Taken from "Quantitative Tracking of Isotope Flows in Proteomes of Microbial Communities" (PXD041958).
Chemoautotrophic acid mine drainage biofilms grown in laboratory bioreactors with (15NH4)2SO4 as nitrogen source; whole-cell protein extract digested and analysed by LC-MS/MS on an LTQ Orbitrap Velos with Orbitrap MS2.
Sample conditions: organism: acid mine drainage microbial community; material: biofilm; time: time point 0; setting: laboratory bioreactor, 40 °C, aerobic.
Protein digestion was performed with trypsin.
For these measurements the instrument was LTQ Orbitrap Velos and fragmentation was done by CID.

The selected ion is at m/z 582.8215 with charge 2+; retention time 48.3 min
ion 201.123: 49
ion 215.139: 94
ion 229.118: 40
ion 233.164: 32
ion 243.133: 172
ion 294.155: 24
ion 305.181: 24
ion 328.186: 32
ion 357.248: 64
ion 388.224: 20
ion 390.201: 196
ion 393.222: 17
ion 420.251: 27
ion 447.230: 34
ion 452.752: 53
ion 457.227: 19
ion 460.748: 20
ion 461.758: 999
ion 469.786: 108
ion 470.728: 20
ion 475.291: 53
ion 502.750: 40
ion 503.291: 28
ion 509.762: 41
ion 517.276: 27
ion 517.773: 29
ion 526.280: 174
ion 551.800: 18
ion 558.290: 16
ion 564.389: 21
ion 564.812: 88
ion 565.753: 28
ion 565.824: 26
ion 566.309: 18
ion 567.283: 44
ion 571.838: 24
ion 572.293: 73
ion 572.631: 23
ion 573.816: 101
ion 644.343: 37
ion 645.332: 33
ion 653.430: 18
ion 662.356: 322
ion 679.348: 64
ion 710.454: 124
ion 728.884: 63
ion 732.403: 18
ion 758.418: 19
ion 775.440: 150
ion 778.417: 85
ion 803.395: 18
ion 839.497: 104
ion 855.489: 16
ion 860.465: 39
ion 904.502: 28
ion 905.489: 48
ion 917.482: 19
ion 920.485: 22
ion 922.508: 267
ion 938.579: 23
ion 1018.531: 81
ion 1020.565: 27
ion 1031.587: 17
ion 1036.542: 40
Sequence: IEFISNRGTK
Assignment confidence: 0.99
Not ruled out: nothing close
Calculated monoisotopic mass: 1163.6299 Da | Error: -1.2 ppm | Intensity explained: 65% | Cleavages seen: 7 of 9 | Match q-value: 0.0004 | Order not fixed by the main ion series: S5-R7
Assigned peaks: internal IS = 201.12, a2 = 215.14, b2 = 243.13, y3 = 305.18, y7(2+) = 388.22, b3 = 390.20, y8-H2O(2+) = 452.75, y8(2+) = 461.76, y9-H2O(2+) = 517.28, y9-H2O(2+) iso1 = 517.77, y9(2+) = 526.28, parent-H2O(2+) = 573.82, y6-H2O = 644.34, y6-NH3 = 645.33, y6 = 662.36, y7-NH3 = 758.42, y7 = 775.44, b7 = 860.47, y8-H2O = 904.50, y8-NH3 = 905.49, b8 = 917.48, y8 = 922.51, b9 = 1018.53